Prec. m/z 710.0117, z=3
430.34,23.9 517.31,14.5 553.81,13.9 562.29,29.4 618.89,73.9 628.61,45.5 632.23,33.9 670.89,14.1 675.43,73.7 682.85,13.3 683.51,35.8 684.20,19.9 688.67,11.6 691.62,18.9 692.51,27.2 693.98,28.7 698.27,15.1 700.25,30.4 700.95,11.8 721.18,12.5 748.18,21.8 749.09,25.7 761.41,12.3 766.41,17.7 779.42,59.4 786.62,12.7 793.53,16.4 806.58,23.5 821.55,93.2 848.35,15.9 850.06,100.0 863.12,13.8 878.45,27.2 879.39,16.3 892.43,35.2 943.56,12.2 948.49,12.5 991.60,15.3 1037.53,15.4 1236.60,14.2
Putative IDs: {"HVDEGN[Deamidated]GDQVAIIFDSPVSK": "65%", "HVDEGNGDQ[Deamidated]VAIIFDSPVSK": "10%", "none of these": "25%"}
Fragment annotation for the leading candidate: y4 430.34, y5 517.31, b11++ 562.29, b12++ 618.89, y6 632.23, b13++ 675.43, y13-H2O++ 700.95, b14++ 749.09, y7-H2O 761.41, y7 779.42, b15++ 806.58, b16++ 850.06, y8 892.43, b19++ 991.60, b12 1236.60

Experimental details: The sample was sourced from Magallana gigas. Experimental condition: material: gill mitochondria; extract: phosphoprotein-enriched mitochondrial proteins. Digestion was done with trypsin. The fragmentation method was CID. Fragment tolerance: 0.5 m/z.